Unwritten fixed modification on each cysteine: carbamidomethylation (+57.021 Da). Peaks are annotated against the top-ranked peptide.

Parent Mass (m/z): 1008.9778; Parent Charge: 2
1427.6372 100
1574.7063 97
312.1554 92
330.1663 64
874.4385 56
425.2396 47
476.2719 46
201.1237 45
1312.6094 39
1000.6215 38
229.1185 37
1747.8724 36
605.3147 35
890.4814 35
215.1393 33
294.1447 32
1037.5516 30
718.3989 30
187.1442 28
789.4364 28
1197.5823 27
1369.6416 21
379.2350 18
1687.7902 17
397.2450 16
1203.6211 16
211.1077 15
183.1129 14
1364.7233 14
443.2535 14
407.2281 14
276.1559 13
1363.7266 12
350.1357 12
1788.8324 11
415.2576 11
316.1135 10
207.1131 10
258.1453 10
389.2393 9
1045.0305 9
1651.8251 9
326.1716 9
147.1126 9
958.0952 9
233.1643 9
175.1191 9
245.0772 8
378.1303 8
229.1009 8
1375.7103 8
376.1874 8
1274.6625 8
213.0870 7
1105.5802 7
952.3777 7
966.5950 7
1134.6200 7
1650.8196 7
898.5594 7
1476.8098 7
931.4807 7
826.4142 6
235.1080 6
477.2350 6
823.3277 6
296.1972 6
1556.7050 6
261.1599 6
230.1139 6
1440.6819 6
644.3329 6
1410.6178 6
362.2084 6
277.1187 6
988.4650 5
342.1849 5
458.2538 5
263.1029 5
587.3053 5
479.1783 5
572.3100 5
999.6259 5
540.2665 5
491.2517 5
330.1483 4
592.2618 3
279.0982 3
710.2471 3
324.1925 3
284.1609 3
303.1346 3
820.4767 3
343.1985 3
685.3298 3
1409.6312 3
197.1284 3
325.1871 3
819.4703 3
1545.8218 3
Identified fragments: y1 +K (147.11), y2 +E (276.16), y3 +L (389.24), y4 +S (476.27), y5 +E (605.31), y6 +L (718.40), y7 +A (789.44), y8 +T (890.48), y9 +F (1037.55), y10 +C (1197.58), y11 +D (1312.61), y12 +D (1427.64), y13 +F (1574.71), y14 +L (1687.79), y15 +T (1788.83), b2 +EV (229.12), b3 +T (330.17), b4 +L (443.25), y2-H2O (258.15), y5-H2O (587.31), y12-H2O (1409.63), y12-NH3 (1410.62), y13-H2O (1556.71), b2-H2O (211.11), b3-H2O (312.16), b4-H2O (425.24), b5-H2O (572.31), a2 (201.12), a4 (415.26), int. TL-CO (187.14), int. TL-H2O (197.13), int. TL (215.14), int. LF-CO (233.16), int. FD-CO (235.11), int. LF (261.16), int. FD (263.10), int. TLF (362.21), int. LFD (376.19), int. FDD (378.13), int. TLFD (477.24)
Sequence: EVTLFDDCFTALESLEK
Match probability: 0.99
Modified residues: only the fixed ones | Theoretical neutral mass: 2015.9398 Da | Bond coverage: 15 of 16 | Species: Synechocystis sp. | Neutral mass: 2015.941 Da

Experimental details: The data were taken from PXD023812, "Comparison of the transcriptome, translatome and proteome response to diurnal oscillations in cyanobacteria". Species sampled: Synechocystis sp. PCC 6803 substr. GT-I. The sample: strain: PCC 6803 substrain GT-I; material: cells; medium: BG-11; setting: turbidostat photobioreactor, artificial day-night light regime, 7% CO2. The enzyme used for digestion was trypsin. Spectra from Q Exactive HF, fragmentation method HCD.